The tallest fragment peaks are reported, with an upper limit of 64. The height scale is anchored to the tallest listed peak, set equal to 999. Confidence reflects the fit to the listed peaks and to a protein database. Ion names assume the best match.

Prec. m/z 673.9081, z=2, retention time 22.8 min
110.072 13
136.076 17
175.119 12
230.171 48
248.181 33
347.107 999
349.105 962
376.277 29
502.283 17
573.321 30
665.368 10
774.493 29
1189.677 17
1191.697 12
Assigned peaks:
376.277	y1 +K[+229.1629]
774.493	y5
502.283	b3 +[+229.1629]-SNA
573.321	b4 +A
230.171	intact tag
Top hit: [+229.1629]-SNAAPLSTK[+229.1629]
ID confidence: 0.90
Modifications: a TMT 6/10/11-plex tag on the N-terminus and a TMT 6/10/11-plex tag on K9; Formula: C53[13C]8H105N13[15N]2O18; Calculated monoisotopic mass: 1345.7971 Da; Precursor error: +3.4 ppm; Explained intensity: 7%; Backbone bonds with an ion: 3 of 8; Protein: PHD finger protein 3 (Phf3, D3ZKI5); Protein positions: 150-158; Species: Rattus norvegicus; Observed mass: 1345.802 Da; Order not fixed by the main ion series: S1-A3, P5-T8

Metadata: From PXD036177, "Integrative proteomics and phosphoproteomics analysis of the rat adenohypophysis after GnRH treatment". The sample was taken from Rattus norvegicus. Recorded for this sample: material: adenohypophysis; multiplexed conditions: negative control and GnRH (gonadorelin) treated. Peptides were produced with trypsin as the protease. Which instrument and fragmentation? Q Exactive HF and HCD.